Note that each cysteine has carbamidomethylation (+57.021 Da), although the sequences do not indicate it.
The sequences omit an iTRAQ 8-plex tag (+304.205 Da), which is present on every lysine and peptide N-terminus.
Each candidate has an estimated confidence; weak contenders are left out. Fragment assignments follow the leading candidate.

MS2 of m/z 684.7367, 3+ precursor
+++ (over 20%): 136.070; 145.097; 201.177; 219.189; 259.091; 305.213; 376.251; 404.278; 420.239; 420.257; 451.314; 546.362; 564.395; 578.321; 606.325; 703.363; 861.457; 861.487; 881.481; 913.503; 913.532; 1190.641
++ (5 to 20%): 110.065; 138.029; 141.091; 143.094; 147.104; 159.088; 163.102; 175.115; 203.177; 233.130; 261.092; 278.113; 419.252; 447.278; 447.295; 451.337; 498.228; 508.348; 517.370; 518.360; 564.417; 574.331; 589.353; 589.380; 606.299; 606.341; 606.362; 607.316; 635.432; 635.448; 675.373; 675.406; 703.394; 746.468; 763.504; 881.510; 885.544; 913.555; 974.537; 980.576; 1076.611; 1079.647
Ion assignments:
* 451.314 = y1 +K
* 564.395 = y2 +L
* 635.432 = y3 +A
* 763.504 = y4 +Q
* 675.406 = y9 2+
* 420.239 = b1 +D
* 606.325 = b2 +W
* 703.363 = b3 +P
* 913.503 = b5 +PL
* 746.468 = y4-NH3
* 578.321 = a2
* 675.373 = a3
* 159.088 = immonium W
* 305.213 = whole tag
First choice: DWPPLYNVQALK
Probability correct: 99%
Runners-up: -
Modified residues: only the fixed ones; Formula: C83[13C]14H150N22[15N]2O24; Calculated monoisotopic mass: 2051.1665 Da; Precursor error: +10.6 ppm; Explained intensity: 31%; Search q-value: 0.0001; Measured neutral mass: 2051.188 Da

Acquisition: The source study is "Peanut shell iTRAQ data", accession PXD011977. Sample: Arachis hypogaea. The sample: run type: fraction series; material: shell; extract: high-pH reversed-phase peptide fraction; itraq channels: mixed treatment conditions. Proteins were proteolysed with trypsin. Acquisition was done on TripleTOF 5600.